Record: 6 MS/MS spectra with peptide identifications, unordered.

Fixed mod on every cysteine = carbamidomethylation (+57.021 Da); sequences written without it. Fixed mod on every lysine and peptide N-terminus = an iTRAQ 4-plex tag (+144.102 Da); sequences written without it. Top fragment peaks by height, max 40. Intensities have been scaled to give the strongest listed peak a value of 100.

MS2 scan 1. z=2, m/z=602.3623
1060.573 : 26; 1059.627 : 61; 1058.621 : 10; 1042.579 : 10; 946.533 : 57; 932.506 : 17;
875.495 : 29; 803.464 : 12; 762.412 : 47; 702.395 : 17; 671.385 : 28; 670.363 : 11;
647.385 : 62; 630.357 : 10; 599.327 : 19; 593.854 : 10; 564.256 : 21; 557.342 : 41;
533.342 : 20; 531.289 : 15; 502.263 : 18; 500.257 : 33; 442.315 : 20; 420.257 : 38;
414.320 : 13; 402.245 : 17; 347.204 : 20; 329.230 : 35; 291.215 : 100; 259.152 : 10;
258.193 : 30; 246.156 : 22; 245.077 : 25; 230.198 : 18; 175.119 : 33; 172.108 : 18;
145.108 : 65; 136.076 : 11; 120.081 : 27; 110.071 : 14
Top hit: LAIDNLEK [firm, 99%]
Assignments:
1060.573 : 26 <?>; 1059.627 : 61 <?>; 1058.621 : 10 <?>; 1042.579 : 10 <?>; 946.533 : 57 <y7>; 932.506 : 17 <?>;
875.495 : 29 <y6>; 803.464 : 12 <?>; 762.412 : 47 <y5>; 702.395 : 17 <?>; 671.385 : 28 <b5>; 670.363 : 11 <?>;
647.385 : 62 <y4>; 630.357 : 10 <y4-NH3>; 599.327 : 19 <?>; 593.854 : 10 <precursor-NH3^2+>; 564.256 : 21 <?>; 557.342 : 41 <b4>;
533.342 : 20 <y3>; 531.289 : 15 <?>; 502.263 : 18 <?>; 500.257 : 33 <?>; 442.315 : 20 <b3>; 420.257 : 38 <y2>;
414.320 : 13 <a3>; 402.245 : 17 <y2-H2O>; 347.204 : 20 <?>; 329.230 : 35 <b2>; 291.215 : 100 <y1>; 259.152 : 10 <?>;
258.193 : 30 <b1>; 246.156 : 22 <?>; 245.077 : 25 <?>; 230.198 : 18 <a1>; 175.119 : 33 <?>; 172.108 : 18 <?>;
145.108 : 65 <intact tag>; 136.076 : 11 <?>; 120.081 : 27 <?>; 110.071 : 14 <?>

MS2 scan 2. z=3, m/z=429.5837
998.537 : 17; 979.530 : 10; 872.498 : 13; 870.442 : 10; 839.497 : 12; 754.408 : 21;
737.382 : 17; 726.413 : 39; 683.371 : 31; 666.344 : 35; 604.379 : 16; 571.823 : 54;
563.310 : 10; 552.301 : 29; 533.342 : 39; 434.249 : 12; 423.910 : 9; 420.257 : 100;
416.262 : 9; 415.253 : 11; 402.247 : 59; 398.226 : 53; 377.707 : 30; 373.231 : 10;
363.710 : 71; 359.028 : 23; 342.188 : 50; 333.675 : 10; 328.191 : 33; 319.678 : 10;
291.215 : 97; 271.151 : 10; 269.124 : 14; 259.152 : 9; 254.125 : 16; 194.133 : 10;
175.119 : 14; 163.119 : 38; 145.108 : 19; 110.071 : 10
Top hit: NRPGNALEK [firm, 99%]
Assignments:
998.537 : 17 <?>; 979.530 : 10 <?>; 872.498 : 13 <y7>; 870.442 : 10 <?>; 839.497 : 12 <?>; 754.408 : 21 <b6>;
737.382 : 17 <b6-NH3>; 726.413 : 39 <a6>; 683.371 : 31 <b5>; 666.344 : 35 <b5-NH3>; 604.379 : 16 <y4>; 571.823 : 54 <?>;
563.310 : 10 <?>; 552.301 : 29 <b4-NH3>; 533.342 : 39 <y3>; 434.249 : 12 <b7^2+>; 423.910 : 9 <precursor-NH3^3+>; 420.257 : 100 <y2>;
416.262 : 9 <?>; 415.253 : 11 <b2>; 402.247 : 59 <y2-H2O>; 398.226 : 53 <b2-NH3>; 377.707 : 30 <b6^2+>; 373.231 : 10 <?>;
363.710 : 71 <?>; 359.028 : 23 <?>; 342.188 : 50 <b5^2+>; 333.675 : 10 <b5-NH3^2+>; 328.191 : 33 <?>; 319.678 : 10 <?>;
291.215 : 97 <y1>; 271.151 : 10 <?>; 269.124 : 14 <int PGN>; 259.152 : 9 <b1>; 254.125 : 16 <?>; 194.133 : 10 <?>;
175.119 : 14 <?>; 163.119 : 38 <?>; 145.108 : 19 <intact tag>; 110.071 : 10 <?>

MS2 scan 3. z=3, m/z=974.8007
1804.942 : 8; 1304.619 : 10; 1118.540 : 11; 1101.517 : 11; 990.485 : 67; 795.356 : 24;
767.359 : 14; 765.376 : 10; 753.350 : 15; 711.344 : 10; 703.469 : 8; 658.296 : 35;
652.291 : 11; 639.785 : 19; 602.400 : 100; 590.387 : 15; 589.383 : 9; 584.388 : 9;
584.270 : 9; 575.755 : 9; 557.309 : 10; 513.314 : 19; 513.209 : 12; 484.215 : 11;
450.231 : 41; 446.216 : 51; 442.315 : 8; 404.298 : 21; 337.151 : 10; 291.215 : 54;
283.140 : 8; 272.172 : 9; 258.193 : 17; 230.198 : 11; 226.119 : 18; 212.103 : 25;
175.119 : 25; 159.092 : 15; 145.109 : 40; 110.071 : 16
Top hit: WDPDHPGSNQLNLWQPQLSDSSTR [firm, 99%]
Assignments:
1804.942 : 8 <?>; 1304.619 : 10 <y11>; 1118.540 : 11 <y10>; 1101.517 : 11 <y10-NH3>; 990.485 : 67 <y9>; 795.356 : 24 <b5>;
767.359 : 14 <a5>; 765.376 : 10 <y7>; 753.350 : 15 <b12^2+>; 711.344 : 10 <?>; 703.469 : 8 <?>; 658.296 : 35 <b4>;
652.291 : 11 <y6>; 639.785 : 19 <b10^2+>; 602.400 : 100 <?>; 590.387 : 15 <?>; 589.383 : 9 <?>; 584.388 : 9 <?>;
584.270 : 9 <?>; 575.755 : 9 <b9^2+>; 557.309 : 10 <?>; 513.314 : 19 <?>; 513.209 : 12 <?>; 484.215 : 11 <int PGSNQ>;
450.231 : 41 <y4>; 446.216 : 51 <b2>; 442.315 : 8 <?>; 404.298 : 21 <?>; 337.151 : 10 <?>; 291.215 : 54 <?>;
283.140 : 8 <?>; 272.172 : 9 <?>; 258.193 : 17 <?>; 230.198 : 11 <?>; 226.119 : 18 <int QP>; 212.103 : 25 <?>;
175.119 : 25 <y1>; 159.092 : 15 <imm(W)>; 145.109 : 40 <intact tag>; 110.071 : 16 <imm(H)>

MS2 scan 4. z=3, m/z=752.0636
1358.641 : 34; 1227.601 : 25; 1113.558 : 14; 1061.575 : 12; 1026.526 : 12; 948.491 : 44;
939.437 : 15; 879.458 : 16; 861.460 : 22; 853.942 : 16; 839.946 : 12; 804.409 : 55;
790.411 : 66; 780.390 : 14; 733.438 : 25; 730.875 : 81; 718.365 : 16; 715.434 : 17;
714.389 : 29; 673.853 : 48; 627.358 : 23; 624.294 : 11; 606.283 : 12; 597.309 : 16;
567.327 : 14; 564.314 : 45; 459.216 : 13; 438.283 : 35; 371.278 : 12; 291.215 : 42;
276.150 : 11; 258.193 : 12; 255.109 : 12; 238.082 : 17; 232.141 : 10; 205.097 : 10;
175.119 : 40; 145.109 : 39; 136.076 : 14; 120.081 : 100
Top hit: LIFGGTMGSNALSFSGGPGALR [good, 90%]
Assignments:
1358.641 : 34 <?>; 1227.601 : 25 <?>; 1113.558 : 14 <?>; 1061.575 : 12 <y11>; 1026.526 : 12 <?>; 948.491 : 44 <y10>;
939.437 : 15 <?>; 879.458 : 16 <?>; 861.460 : 22 <y9>; 853.942 : 16 <?>; 839.946 : 12 <?>; 804.409 : 55 <?>;
790.411 : 66 <?>; 780.390 : 14 <?>; 733.438 : 25 <b6>; 730.875 : 81 <?>; 718.365 : 16 <?>; 715.434 : 17 <?>;
714.389 : 29 <y8>; 673.853 : 48 <?>; 627.358 : 23 <y7>; 624.294 : 11 <?>; 606.283 : 12 <?>; 597.309 : 16 <?>;
567.327 : 14 <?>; 564.314 : 45 <?>; 459.216 : 13 <?>; 438.283 : 35 <?>; 371.278 : 12 <b2>; 291.215 : 42 <?>;
276.150 : 11 <?>; 258.193 : 12 <b1>; 255.109 : 12 <?>; 238.082 : 17 <?>; 232.141 : 10 <?>; 205.097 : 10 <?>;
175.119 : 40 <y1>; 145.109 : 39 <intact tag>; 136.076 : 14 <?>; 120.081 : 100 <imm(F)>

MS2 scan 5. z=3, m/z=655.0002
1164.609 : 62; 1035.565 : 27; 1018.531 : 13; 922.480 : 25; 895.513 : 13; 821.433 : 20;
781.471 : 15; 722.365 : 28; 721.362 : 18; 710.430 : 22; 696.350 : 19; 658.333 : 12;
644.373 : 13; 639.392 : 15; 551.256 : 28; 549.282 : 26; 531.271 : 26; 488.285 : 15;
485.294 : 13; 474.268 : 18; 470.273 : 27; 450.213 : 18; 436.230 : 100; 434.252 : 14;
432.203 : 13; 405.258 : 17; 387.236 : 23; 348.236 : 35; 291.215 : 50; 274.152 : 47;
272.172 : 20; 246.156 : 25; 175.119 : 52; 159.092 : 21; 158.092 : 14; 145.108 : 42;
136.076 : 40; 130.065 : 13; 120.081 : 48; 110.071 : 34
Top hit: MSSVFEDQNAATHLIR [firm, 99%]
Assignments:
1164.609 : 62 <?>; 1035.565 : 27 <?>; 1018.531 : 13 <?>; 922.480 : 25 <?>; 895.513 : 13 <y8>; 821.433 : 20 <?>;
781.471 : 15 <y7>; 722.365 : 28 <?>; 721.362 : 18 <?>; 710.430 : 22 <y6>; 696.350 : 19 <b5>; 658.333 : 12 <?>;
644.373 : 13 <?>; 639.392 : 15 <y5>; 551.256 : 28 <?>; 549.282 : 26 <b4>; 531.271 : 26 <b4-H2O>; 488.285 : 15 <?>;
485.294 : 13 <?>; 474.268 : 18 <?>; 470.273 : 27 <?>; 450.213 : 18 <b3>; 436.230 : 100 <?>; 434.252 : 14 <?>;
432.203 : 13 <b3-H2O>; 405.258 : 17 <?>; 387.236 : 23 <?>; 348.236 : 35 <?>; 291.215 : 50 <?>; 274.152 : 47 <?>;
272.172 : 20 <?>; 246.156 : 25 <?>; 175.119 : 52 <y1>; 159.092 : 21 <?>; 158.092 : 14 <y1-NH3>; 145.108 : 42 <intact tag>;
136.076 : 40 <?>; 130.065 : 13 <?>; 120.081 : 48 <imm(F)>; 110.071 : 34 <imm(H)>

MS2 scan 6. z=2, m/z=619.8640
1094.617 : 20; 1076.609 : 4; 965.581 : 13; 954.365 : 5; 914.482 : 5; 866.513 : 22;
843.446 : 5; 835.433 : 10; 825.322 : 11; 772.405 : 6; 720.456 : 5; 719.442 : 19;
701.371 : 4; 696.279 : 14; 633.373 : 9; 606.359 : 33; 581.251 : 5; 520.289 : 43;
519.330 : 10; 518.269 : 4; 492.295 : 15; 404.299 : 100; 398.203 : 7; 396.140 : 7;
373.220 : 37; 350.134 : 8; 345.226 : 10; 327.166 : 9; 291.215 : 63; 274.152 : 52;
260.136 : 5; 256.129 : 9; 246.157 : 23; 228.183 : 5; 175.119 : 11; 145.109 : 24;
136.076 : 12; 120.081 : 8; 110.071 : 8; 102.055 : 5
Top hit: EVFISDLK [firm, 99%]
Assignments:
1094.617 : 20 <?>; 1076.609 : 4 <?>; 965.581 : 13 <y7>; 954.365 : 5 <?>; 914.482 : 5 <?>; 866.513 : 22 <y6>;
843.446 : 5 <?>; 835.433 : 10 <b6>; 825.322 : 11 <?>; 772.405 : 6 <?>; 720.456 : 5 <?>; 719.442 : 19 <y5>;
701.371 : 4 <?>; 696.279 : 14 <?>; 633.373 : 9 <b4>; 606.359 : 33 <y4>; 581.251 : 5 <?>; 520.289 : 43 <b3>;
519.330 : 10 <y3>; 518.269 : 4 <?>; 492.295 : 15 <a3>; 404.299 : 100 <y2>; 398.203 : 7 <?>; 396.140 : 7 <?>;
373.220 : 37 <b2>; 350.134 : 8 <?>; 345.226 : 10 <a2>; 327.166 : 9 <?>; 291.215 : 63 <y1>; 274.152 : 52 <b1>;
260.136 : 5 <?>; 256.129 : 9 <?>; 246.157 : 23 <a1>; 228.183 : 5 <?>; 175.119 : 11 <?>; 145.109 : 24 <intact tag>;
136.076 : 12 <?>; 120.081 : 8 <imm(F)>; 110.071 : 8 <?>; 102.055 : 5 <imm(E)>

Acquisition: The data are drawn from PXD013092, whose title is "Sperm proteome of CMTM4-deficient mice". In terms of species, the sample is from Mus musculus. The sample: material: sperm; itraq mix: Cmtm4 knockout and wild type. Enzyme used for proteolysis: trypsin. The experiment used Q Exactive as its mass spectrometer.